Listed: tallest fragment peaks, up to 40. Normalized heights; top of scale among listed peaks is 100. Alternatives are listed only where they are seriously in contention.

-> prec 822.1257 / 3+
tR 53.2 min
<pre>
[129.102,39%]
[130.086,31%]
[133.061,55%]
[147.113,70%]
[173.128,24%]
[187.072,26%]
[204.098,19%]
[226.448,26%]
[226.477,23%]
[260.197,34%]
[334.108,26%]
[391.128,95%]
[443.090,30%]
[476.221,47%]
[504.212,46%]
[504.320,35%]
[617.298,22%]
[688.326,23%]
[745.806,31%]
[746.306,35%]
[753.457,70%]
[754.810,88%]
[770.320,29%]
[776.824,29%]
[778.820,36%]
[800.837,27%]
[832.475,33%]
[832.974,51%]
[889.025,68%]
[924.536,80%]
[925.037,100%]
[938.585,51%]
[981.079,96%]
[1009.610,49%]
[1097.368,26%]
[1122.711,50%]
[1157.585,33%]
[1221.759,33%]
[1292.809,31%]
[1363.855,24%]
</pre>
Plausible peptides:
1. DAM[Oxidation]GILAIDNAAAVLAGKPALTPVR (99%)
Modifications: oxidation on M3
Formula: C108H186N30O33S
Calculated mass: 2463.3519 Da
Error: +1.4 ppm
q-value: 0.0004
Precursor neutral mass: 2463.355 Da
Explained peaks:
| m/z | ion |
|---|---|
| 187.072 | b2 |
| 334.108 | b3 |
| 391.128 | b4 |
| 476.221 | a5 |
| 504.212 | b5 |
| 617.298 | b6 |
| 688.326 | b7 |
| 753.457 | y7 |
| 832.475 | y17^2 |
| 832.974 | y17^2+i |
| 889.025 | y18^2 |
| 924.536 | y19^2 |
| 925.037 | y19^2+i |
| 938.585 | y9 |
| 981.079 | y20^2 |
| 1009.610 | y10 |
| 1122.711 | y11 |
| 1221.759 | y12 |
| 1292.809 | y13 |
| 1363.855 | y14 |

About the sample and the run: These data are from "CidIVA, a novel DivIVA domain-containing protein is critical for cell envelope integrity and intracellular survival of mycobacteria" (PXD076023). For digestion, trypsin was used. Fragmentation was carried out by HCD, with orbitrap as the instrument.